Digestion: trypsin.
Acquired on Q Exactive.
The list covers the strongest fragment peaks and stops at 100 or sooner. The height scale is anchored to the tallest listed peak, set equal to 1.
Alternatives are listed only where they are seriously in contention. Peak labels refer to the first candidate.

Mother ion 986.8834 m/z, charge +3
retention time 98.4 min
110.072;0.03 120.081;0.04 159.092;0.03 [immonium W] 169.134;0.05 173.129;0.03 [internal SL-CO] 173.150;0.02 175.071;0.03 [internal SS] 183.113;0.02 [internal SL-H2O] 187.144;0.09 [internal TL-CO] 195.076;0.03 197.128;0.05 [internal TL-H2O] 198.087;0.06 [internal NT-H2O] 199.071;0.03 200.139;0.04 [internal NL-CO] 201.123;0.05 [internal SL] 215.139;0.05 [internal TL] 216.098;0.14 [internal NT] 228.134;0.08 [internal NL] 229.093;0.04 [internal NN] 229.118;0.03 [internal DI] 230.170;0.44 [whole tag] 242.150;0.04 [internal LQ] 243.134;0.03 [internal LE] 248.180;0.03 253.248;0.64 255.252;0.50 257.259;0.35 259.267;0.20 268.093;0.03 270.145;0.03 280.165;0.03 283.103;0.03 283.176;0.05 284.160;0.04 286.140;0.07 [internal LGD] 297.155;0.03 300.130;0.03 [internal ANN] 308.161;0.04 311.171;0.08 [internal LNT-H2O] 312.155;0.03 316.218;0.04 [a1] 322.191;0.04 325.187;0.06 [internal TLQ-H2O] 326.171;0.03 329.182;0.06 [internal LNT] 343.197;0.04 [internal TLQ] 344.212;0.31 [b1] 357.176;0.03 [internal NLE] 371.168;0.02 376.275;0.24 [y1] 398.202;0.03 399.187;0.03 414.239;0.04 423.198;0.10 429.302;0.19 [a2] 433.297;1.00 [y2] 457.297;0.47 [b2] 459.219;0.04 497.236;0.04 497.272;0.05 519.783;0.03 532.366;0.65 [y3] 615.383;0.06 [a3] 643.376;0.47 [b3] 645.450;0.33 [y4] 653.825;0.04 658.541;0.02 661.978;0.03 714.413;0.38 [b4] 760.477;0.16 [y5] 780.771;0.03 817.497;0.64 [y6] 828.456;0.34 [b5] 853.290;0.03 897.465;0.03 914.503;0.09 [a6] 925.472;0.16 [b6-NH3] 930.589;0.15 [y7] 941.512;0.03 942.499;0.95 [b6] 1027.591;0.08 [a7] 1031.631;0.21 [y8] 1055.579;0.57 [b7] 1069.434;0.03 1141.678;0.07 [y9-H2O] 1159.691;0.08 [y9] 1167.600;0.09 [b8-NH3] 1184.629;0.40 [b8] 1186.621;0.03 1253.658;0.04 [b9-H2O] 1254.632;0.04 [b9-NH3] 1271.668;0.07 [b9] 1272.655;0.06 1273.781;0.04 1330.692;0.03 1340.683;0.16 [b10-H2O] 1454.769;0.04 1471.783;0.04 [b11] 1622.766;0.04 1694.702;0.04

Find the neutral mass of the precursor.
2957.628 Da [(m/z − 1.00728) × 3].

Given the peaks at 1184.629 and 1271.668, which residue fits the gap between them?
That is a gap of 87.039, so it matches serine (S) (residue mass 87.032).

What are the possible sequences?
[+229.1629]-NIWANNLESSLNTLQTLGDIVGK[+229.1629]
Certainty: 99%

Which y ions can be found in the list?
y1, y2, y3, y4, y5, y6, y7, y8 and y9.

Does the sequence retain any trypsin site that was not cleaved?
None.

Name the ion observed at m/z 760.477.
That peak, m/z 760.477, is y5: the last 5 residues (DIVGK), charge 1+.